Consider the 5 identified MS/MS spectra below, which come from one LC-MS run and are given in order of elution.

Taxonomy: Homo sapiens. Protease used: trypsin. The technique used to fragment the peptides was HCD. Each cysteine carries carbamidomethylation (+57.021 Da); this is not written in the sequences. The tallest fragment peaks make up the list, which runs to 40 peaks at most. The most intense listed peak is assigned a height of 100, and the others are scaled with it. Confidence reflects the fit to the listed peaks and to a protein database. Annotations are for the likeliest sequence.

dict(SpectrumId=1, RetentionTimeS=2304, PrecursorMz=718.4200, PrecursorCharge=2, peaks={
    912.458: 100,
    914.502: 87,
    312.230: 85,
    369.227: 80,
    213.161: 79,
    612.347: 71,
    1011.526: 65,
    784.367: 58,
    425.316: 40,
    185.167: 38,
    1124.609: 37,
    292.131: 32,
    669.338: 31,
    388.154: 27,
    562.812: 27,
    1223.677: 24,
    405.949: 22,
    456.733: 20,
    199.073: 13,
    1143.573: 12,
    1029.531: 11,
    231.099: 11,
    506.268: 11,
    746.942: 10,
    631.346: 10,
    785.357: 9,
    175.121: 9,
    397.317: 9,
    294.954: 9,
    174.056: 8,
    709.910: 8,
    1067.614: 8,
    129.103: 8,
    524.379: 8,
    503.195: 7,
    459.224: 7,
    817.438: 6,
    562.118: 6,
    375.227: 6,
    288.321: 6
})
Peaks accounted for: {"y1 +R": 175.12, "y3 +PP": 369.23, "y6 +NGE": 669.34, "y7 +D": 784.37, "y8 +K": 912.46, "y8 2+": 456.73, "y9 +V": 1011.53, "y9 2+": 506.27, "y10 +L": 1124.61, "y10 2+": 562.81, "y11 +V": 1223.68, "y11 2+": 612.35, "b2 +LV": 213.16, "b3 +V": 312.23, "b4 +L": 425.32, "b5 +V": 524.38, "b10": 1067.61, "a2": 185.17, "a4": 397.32, "precursor-NH3 2+": 709.91}
Top hit: LVVLVKDNGEPPR
Estimated confidence: almost certain, 99%
Other possibilities: none found
Formula: C64H110N18O19
Neutral mass: 1434.825 Da

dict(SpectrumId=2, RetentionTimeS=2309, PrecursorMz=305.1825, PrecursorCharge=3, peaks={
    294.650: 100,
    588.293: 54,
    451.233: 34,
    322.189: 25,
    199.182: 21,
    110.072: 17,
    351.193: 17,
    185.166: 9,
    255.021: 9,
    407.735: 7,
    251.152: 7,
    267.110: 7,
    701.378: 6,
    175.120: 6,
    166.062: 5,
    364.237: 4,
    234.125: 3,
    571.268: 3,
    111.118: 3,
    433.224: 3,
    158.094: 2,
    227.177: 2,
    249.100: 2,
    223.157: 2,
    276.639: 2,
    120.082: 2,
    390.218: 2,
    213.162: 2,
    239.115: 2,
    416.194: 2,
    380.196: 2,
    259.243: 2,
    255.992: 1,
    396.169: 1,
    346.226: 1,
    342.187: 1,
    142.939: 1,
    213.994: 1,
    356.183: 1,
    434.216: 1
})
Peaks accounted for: {"y1 +R": 175.12, "y2 +F": 322.19, "y3 +E": 451.23, "y4 +H": 588.29, "y4 2+": 294.65, "y5 +I": 701.38, "y5 2+": 351.19, "y6 2+ +L": 407.74, "b2 +VL": 213.16, "y1-NH3": 158.09, "y3-H2O": 433.22, "y4-NH3": 571.27, "y5-H2O 2+": 342.19, "a2": 185.17, "LI-CO internal": 199.18, "IH-CO internal": 223.16, "LI internal": 227.18, "HE-CO internal": 239.12, "HE-H2O internal": 249.10, "IH internal": 251.15, "HE internal": 267.11, "LIH internal": 364.24, "IHE internal": 380.20, "immonium H": 110.07, "immonium F": 120.08}
Top hit: VLIHEFR
Estimated confidence: almost certain, 99%
Other possibilities: none found
Formula: C43H68N12O10
Neutral mass: 912.526 Da

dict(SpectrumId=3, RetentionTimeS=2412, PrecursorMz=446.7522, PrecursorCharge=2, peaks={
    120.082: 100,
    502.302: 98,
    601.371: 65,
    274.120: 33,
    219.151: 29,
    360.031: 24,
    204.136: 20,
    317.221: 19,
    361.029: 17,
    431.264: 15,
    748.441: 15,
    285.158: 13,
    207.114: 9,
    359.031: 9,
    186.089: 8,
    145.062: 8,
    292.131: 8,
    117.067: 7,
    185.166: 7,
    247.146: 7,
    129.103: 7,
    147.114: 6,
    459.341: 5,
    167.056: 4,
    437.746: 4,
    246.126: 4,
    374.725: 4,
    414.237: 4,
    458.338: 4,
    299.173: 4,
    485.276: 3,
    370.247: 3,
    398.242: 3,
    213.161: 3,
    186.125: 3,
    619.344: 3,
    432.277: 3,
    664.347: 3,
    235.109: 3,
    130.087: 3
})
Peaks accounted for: {"y1 +K": 147.11, "y2 +G": 204.14, "y3 +L": 317.22, "y4 +N": 431.26, "y5 +A": 502.30, "y6 +V": 601.37, "y7 +F": 748.44, "y7 2+": 374.73, "b2 +GS": 145.06, "b3 +F": 292.13, "y1-H2O": 129.10, "y1-NH3": 130.09, "y2-H2O": 186.13, "y4-NH3": 414.24, "y5-NH3": 485.28, "b3-H2O": 274.12, "a2": 117.07, "precursor-H2O 2+": 437.75, "AN internal": 186.09, "SF-CO internal": 207.11, "FV-CO internal": 219.15, "SF internal": 235.11, "FV internal": 247.15, "VAN internal": 285.16, "ANL internal": 299.17, "VANL internal": 398.24, "immonium F": 120.08}
Top hit: GSFVANLGK
Estimated confidence: almost certain, 99%
Other possibilities: none found
Formula: C40H65N11O12
Neutral mass: 891.490 Da

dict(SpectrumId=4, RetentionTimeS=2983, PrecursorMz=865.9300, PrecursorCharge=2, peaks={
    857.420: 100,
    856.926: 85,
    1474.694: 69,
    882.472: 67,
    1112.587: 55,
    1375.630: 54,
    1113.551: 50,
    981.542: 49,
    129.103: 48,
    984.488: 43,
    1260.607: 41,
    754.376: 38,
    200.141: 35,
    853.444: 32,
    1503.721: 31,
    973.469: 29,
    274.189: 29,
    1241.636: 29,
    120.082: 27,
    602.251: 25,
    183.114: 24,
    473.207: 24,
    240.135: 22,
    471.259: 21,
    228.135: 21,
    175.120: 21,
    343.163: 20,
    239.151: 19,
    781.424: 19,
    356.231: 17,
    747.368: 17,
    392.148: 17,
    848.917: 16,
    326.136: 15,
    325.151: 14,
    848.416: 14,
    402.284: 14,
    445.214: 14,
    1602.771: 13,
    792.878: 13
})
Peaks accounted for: {"y1 +R": 175.12, "y2 +V": 274.19, "y6": 754.38, "y7 +V": 853.44, "y8 +M": 984.49, "y10 +FE": 1260.61, "y11 +D": 1375.63, "y12 +V": 1474.69, "y13 +Q": 1602.77, "b3 +KQV": 356.23, "b4 +D": 471.26, "b6 +FE": 747.37, "y13-H2O 2+": 792.88, "b2-H2O": 239.15, "b2-NH3": 240.14, "precursor-H2O 2+": 856.93, "precursor-NH3 2+": 857.42, "QV-CO internal": 200.14, "QV internal": 228.14, "QVD internal": 343.16, "DFE internal": 392.15, "immonium F": 120.08}
Top hit: KQVDFEMVTSYEVR
Estimated confidence: almost certain, 99%
Other possibilities: none found
Formula: C76H119N19O25S
Neutral mass: 1729.845 Da

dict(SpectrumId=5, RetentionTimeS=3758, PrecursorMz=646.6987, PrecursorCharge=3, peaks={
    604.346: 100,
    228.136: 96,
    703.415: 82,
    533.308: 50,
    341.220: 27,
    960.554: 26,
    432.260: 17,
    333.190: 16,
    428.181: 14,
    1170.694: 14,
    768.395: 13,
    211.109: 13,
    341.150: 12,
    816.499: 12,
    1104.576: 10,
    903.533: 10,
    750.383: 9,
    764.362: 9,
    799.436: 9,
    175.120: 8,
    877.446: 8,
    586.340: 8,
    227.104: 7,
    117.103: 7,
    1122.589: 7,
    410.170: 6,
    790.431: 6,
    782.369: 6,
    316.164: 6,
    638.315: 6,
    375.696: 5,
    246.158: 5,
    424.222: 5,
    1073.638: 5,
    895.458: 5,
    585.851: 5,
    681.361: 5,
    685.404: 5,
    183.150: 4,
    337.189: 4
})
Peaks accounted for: {"y1 +R": 175.12, "y2 +A": 246.16, "y3 +S": 333.19, "y4 +V": 432.26, "y5 +T": 533.31, "y6 +A": 604.35, "y7 +V": 703.42, "y8 +L": 816.50, "y9 +S": 903.53, "y10 +G": 960.55, "y11 +L": 1073.64, "y12 +P": 1170.69, "y12 2+": 585.85, "y16 2+": 799.44, "b2 +VQ": 228.14, "b3 +I": 341.22, "b6 +PEN": 681.36, "b7 +S": 768.40, "b11": 1122.59, "y3-NH3": 316.16, "y6-H2O": 586.34, "y7-H2O": 685.40, "y16-H2O 2+": 790.43, "b2-NH3": 211.11, "b7-H2O": 750.38, "b11-H2O": 1104.58, "PE internal": 227.10, "PEN internal": 341.15, "PENS internal": 428.18, "PENSPL internal": 638.32}
Top hit: VQIPENSPLGSLVATVSAR
Estimated confidence: almost certain, 99%
Other possibilities: none found
Formula: C84H144N24O28
Neutral mass: 1937.074 Da